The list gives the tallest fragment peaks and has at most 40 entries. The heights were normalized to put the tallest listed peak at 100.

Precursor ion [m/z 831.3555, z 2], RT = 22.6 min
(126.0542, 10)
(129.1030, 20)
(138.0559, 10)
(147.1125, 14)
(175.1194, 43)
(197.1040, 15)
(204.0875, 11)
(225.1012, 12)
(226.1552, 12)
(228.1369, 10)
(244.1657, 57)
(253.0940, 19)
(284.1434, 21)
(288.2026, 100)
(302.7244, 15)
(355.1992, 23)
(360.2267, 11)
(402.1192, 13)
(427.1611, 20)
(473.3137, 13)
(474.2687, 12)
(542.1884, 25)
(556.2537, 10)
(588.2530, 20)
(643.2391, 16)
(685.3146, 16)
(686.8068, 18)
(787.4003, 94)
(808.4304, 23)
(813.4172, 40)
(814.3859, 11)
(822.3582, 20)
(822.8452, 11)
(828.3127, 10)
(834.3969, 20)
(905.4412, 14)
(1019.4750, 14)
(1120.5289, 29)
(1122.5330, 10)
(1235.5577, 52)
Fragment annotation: 175.1194 -> y1+ +R, 288.2026 -> y2+ +I, 834.3969 -> y7+, 905.4412 -> y8+ +A, 1019.4750 -> y9+ +N, 1120.5289 -> y10+ +T, 1235.5577 -> y11+ +D, 686.8068 -> y12++ +H, 427.1611 -> b4+, 542.1884 -> b5+ +D, 643.2391 -> b6+ +T, 828.3127 -> b8+ +NA, 822.3582 -> p-H2O++, 822.8452 -> p-NH3++, 197.1040 -> int SH-CO, 225.1012 -> int SH, 253.0940 -> int HD
Candidate: DSSHDTNASNETDIR
Chance of being right: 0.99
Could also be: none
Mods: none
Chemical formula: C63H100N22O31
Theoretical neutral mass: 1660.6925 Da
Precursor error: +2.4 ppm
Intensity explained: 48%
Backbone bonds with an ion: 8 of 14
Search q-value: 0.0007
Measured neutral mass: 1660.696 Da

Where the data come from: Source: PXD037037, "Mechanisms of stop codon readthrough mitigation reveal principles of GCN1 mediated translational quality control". The study's record names Caenorhabditis elegans and Homo sapiens. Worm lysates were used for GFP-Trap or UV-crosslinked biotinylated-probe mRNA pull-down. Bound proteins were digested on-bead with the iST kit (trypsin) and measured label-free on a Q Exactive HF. Cleavage enzyme: trypsin. MS/MS on Q Exactive HF, fragmentation by HCD.